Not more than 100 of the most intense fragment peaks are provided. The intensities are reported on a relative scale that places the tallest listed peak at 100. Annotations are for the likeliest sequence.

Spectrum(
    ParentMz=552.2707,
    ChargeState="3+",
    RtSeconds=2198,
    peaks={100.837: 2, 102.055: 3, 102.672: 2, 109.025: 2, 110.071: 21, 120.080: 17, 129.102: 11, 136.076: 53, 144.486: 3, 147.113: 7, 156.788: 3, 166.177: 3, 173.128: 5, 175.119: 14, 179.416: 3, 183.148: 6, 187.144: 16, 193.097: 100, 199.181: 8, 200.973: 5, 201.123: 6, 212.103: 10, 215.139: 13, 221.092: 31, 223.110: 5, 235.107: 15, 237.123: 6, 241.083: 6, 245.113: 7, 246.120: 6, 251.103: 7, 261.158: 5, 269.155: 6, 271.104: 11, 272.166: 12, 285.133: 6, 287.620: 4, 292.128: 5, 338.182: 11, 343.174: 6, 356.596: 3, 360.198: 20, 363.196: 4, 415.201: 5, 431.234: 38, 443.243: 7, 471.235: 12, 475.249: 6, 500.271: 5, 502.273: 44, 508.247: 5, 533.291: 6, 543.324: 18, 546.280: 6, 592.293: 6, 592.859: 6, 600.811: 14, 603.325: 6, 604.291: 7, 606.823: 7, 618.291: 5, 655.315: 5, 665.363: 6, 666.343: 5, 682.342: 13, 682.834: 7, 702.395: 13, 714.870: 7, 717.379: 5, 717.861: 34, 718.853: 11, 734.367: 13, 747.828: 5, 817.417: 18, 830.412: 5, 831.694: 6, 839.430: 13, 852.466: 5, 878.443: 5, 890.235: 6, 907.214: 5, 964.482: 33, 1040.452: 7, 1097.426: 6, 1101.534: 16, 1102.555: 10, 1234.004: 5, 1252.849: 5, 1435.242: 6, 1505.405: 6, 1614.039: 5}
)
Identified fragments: 175.119 (y1); 360.198 (y3); 431.234 (y4); 502.273 (y5); 702.395 (y7); 817.417 (y8); 964.482 (y9); 1101.534 (y10); 600.811 (y11 2+); 682.342 (y12 2+); 717.861 (y13 2+); 221.092 (b2); 292.128 (b3); 1040.452 (b9); 343.174 (y3-NH3); 592.293 (y11-NH3 2+); 193.097 (a2); 173.128 (internal SL-CO); 201.123 (internal SL); 235.107 (internal YA); 285.133 (internal HF); 471.235 (internal AYVH); 110.071 (H immonium); 120.080 (F immonium); 136.076 (Y immonium)
Candidates, best first:
1. GYAYVHFDSLAAANR 99%
PTMs: none; Elemental formula: C75H107N21O22; Error: +0.2 ppm; Matched intensity: 56%; Bonds covered: 12 of 14; Measured neutral mass: 1653.790 Da; Order not shown by the fragments: G1-Y2, A13-N14

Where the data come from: Experimental condition: run type: standard. Fragmentation method: HCD. Sample: chemically synthesised peptides.